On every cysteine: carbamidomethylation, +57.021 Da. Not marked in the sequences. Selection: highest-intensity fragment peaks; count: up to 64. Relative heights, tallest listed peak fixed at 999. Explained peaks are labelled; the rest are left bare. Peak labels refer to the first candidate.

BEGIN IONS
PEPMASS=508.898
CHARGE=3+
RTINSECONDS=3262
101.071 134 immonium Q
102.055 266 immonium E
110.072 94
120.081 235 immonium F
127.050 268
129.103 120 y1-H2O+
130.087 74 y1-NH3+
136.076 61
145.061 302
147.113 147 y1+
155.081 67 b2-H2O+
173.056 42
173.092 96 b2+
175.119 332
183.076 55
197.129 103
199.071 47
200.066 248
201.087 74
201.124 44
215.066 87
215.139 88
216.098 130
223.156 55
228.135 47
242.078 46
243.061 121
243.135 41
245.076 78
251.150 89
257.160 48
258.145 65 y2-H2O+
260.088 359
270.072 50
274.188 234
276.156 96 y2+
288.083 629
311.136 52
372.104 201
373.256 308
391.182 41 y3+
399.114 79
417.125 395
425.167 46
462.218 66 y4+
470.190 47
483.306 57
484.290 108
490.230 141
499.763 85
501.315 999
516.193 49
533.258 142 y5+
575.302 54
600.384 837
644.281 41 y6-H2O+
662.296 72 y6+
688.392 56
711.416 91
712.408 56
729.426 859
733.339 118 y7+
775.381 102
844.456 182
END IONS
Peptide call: ATSQQFEAEAADEK, probability 90%
Explained intensity: 17%
Bond coverage: 8 of 13
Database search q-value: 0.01
Order not shown by the fragments: A1-T2, S3-E7

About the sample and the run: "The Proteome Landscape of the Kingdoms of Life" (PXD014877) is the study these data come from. Sample conditions: organism: Gallus gallus; fraction: high-pH fraction 7. Digestion enzyme: trypsin. Acquisition details: instrument Q Exactive, fragmentation HCD.